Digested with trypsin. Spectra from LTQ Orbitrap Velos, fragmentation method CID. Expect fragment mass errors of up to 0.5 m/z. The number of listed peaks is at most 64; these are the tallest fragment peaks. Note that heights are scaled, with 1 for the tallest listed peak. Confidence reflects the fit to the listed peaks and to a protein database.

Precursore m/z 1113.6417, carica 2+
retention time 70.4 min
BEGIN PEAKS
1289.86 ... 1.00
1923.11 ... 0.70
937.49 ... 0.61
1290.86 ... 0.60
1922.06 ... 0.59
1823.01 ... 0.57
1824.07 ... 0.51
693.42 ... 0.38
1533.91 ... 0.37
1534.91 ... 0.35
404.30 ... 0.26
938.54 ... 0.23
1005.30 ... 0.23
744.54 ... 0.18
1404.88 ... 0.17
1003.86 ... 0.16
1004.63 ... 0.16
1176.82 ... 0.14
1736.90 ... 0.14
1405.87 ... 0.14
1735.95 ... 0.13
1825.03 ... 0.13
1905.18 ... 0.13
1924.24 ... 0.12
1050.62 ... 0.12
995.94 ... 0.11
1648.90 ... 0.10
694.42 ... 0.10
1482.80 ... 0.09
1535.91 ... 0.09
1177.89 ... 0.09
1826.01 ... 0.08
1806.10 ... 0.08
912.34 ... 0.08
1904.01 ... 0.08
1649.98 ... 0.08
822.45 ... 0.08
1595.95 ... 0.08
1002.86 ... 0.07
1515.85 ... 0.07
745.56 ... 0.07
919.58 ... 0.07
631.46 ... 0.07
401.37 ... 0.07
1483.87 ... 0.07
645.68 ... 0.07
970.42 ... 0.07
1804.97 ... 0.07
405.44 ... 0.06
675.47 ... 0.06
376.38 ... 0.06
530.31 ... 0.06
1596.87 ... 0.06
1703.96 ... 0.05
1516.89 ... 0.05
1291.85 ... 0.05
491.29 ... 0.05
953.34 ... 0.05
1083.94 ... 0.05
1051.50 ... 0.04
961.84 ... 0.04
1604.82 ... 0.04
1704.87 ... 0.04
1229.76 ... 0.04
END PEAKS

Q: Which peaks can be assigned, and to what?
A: {"401.37": "y3", "530.31": "y4", "631.46": "y5", "744.54": "y6", "1176.82": "y7", "1289.86": "y8", "645.68": "y8++", "1404.88": "y9", "1533.91": "y10", "1648.90": "y11", "1735.95": "y12", "1823.01": "y13", "912.34": "y13++", "404.30": "b1", "491.29": "b2", "693.42": "b4", "822.45": "b5", "937.49": "b6", "1050.62": "b7", "1482.80": "b8", "1595.95": "b9", "1515.85": "y10-H2O", "1804.97": "y13-H2O", "675.47": "b4-H2O", "919.58": "b6-H2O", "1922.06": "b12-NH3", "376.38": "a1", "405.44": "b1 iso1", "694.42": "b4 iso1", "745.56": "y6 iso1", "938.54": "b6 iso1", "1051.50": "b7 iso1", "1177.89": "y7 iso1", "1290.86": "y8 iso1", "1405.87": "y9 iso1", "1483.87": "b8 iso1", "1534.91": "y10 iso1", "1596.87": "b9 iso1", "1649.98": "y11 iso1", "1736.90": "y12 iso1", "1824.07": "y13 iso1", "1923.11": "b12-NH3 iso1"}

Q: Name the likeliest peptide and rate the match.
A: (itraq8)-VSSDEDLK(itraq8)LTELLR
Confidence: 99%

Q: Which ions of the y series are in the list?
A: y3, y4, y5, y6, y7, y8, y9, y10, y11, y12 and y13.

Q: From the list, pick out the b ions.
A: b1, b2, b4, b5, b6, b7, b8 and b9.

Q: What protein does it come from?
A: Sorting nexin-5 (Snx5, B1H267, Rattus norvegicus), residues 283 to 296; the same sequence is also encoded elsewhere (other genes: 1).